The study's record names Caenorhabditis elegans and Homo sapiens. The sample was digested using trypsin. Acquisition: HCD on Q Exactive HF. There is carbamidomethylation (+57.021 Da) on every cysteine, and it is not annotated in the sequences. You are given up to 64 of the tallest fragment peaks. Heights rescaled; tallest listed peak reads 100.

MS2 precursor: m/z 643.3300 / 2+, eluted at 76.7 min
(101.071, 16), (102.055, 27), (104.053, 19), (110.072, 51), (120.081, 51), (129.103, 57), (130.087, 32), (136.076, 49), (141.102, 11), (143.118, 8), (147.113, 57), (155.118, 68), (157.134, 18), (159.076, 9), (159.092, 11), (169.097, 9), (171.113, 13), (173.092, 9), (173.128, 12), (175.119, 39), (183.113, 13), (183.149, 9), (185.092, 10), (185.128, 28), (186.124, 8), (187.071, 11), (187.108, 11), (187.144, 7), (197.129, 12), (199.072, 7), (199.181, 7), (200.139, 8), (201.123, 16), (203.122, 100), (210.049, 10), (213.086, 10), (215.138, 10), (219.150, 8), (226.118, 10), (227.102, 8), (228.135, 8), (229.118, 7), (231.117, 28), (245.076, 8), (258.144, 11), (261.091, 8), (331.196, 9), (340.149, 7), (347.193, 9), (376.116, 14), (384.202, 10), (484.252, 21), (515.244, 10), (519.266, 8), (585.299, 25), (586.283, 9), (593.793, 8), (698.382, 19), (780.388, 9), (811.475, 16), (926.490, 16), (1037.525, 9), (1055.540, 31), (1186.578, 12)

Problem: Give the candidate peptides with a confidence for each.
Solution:
- VMEDLLTHAEK (very strong)

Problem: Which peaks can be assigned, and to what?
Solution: [(102.055, "imm(E)"), (104.053, "imm(M)"), (110.072, "imm(H)"), (129.103, "y(1)-H2O"), (130.087, "y(1)-NH3"), (147.113, "y(1)"), (203.122, "a(2)"), (231.117, "b(2)"), (258.144, "y(2)-H2O"), (347.193, "y(3)"), (376.116, "internal MED"), (484.252, "y(4)"), (519.266, "y(9)-H2O++"), (585.299, "y(5)"), (593.793, "y(10)++"), (698.382, "y(6)"), (811.475, "y(7)"), (926.490, "y(8)"), (1037.525, "y(9)-H2O"), (1055.540, "y(9)"), (1186.578, "y(10)")]